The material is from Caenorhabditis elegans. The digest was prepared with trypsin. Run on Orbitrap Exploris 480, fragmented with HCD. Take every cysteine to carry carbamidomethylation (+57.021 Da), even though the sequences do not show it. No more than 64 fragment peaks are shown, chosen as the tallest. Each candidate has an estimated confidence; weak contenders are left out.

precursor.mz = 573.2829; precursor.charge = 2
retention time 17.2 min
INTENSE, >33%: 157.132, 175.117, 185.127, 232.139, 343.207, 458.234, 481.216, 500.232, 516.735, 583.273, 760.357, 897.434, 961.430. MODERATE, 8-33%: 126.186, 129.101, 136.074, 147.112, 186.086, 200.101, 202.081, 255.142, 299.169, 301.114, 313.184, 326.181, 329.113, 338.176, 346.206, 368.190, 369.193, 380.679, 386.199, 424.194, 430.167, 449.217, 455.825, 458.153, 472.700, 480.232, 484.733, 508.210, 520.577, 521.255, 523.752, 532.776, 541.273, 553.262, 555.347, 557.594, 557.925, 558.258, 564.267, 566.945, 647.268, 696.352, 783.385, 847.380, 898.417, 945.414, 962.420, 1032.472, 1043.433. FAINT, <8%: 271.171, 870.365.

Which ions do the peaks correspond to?
- 157.132: a2
- 583.273: y5-CH4SO
- 961.430: y8
- 185.127: b2
- 481.216: y8 2+
- 516.735: y9 2+
- 175.117: y1
- 760.357: y6
- 232.139: y2
- 500.232: y4
- 647.268: y5
- 541.273: precursor-CH4SO 2+
- 847.380: y7
- 369.193: y3
- 783.385: y7-CH4SO
- 1032.472: y9
- 299.169: b3
- 380.679: y6 2+
- 424.194: y7 2+
- 386.199: b4
- 696.352: y6-CH4SO
- 449.217: y8-CH4SO 2+
- 484.733: y9-CH4SO 2+
- 202.081: NS internal
- 564.267: precursor-H2O 2+
- 472.700: y8-NH3 2+
- 368.190: b4-H2O
- 186.086: AN internal
- 271.171: a3

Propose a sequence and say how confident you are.
LANSLM(+15.99)MHGR, 95%

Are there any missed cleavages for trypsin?
Count: 0.